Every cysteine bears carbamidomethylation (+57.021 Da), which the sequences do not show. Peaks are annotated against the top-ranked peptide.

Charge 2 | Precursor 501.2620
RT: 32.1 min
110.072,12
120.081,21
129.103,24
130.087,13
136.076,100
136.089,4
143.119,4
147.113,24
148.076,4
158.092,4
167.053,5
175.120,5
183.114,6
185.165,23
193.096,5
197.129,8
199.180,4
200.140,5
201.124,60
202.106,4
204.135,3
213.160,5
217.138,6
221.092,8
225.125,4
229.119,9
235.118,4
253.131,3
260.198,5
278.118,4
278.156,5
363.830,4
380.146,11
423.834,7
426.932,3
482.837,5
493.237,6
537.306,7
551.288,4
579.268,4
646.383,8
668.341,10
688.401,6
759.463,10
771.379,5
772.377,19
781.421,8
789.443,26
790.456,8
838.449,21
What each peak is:
147.113	y1
260.198	y2
537.306	y4
668.341	y5
781.421	y6
838.449	y7
221.092	b2
579.268	b5
129.103	y1-H2O
130.087	y1-NH3
193.096	a2
136.076	Imm-Y
Putative peptide: YGLMNYLK, probability 99%
Theoretical neutral mass: 1000.5052 Da
Explained intensity: 41%
Order not shown by the fragments: none

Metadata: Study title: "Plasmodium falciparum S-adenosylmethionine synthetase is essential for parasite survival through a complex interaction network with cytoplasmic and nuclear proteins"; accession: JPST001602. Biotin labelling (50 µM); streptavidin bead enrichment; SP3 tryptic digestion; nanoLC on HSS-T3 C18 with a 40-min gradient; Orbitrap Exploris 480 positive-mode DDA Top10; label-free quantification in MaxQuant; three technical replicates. Conditions of this sample: organism: Plasmodium falciparum; strain: NF54; extract: streptavidin pull-down of biotinylated proteins; method: nanoLC-MS/MS Orbitrap Exploris 480 DDA positive mode. Proteolysis: trypsin. Peptides were fragmented with HCD.